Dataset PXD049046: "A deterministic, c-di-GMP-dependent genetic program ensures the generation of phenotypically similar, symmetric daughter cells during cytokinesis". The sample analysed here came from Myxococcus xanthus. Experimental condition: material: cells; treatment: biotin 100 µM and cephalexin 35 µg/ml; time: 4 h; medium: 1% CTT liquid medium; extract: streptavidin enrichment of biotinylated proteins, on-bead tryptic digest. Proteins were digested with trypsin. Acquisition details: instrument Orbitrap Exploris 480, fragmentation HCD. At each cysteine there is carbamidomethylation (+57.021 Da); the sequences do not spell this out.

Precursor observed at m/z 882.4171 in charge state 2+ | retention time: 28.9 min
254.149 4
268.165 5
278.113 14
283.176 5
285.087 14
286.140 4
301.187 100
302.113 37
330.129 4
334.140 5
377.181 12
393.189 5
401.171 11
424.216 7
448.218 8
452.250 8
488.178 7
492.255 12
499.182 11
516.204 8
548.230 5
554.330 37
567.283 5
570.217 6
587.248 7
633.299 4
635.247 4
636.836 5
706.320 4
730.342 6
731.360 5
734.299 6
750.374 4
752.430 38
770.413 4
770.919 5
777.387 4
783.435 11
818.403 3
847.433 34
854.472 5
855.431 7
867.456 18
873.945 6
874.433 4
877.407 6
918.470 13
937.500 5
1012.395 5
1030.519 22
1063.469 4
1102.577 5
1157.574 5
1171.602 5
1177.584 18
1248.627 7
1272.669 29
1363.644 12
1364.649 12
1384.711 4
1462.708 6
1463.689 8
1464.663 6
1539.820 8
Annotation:
- 301.187: y3 +PGK
- 554.330: y6 +PGV
- 752.430: y8 +PT
- 867.456: y9 +D
- 1030.519: y10 +Y
- 1177.584: y11 +F
- 1248.627: y12 +A
- 1363.644: y13 +D
- 1462.708: y14 +V
- 302.113: b2 +WD
- 516.204: b4 +VD
- 587.248: b5 +A
- 1012.395: b8 +FYD
- 283.176: y3-H2O
- 254.149: internal-PGV
- 286.140: internal-VDA
- 330.129: internal-DVD
- 334.140: internal-DAF
- 452.250: internal-PTPGV
- 1364.649: y13 13C
Interpretation: WDVDAFYDPTPGVPGK
Est. probability: 0.99
Competing matches: nothing close
Modifications: none; Formula: C83H114N18O25; Calculated monoisotopic mass: 1762.8203 Da; Error: -0.3 ppm; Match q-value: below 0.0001; Neutral mass: 1762.820 Da; Residues whose order the peaks leave open: W1-D2, P9-T10, P11-V13, P14-K16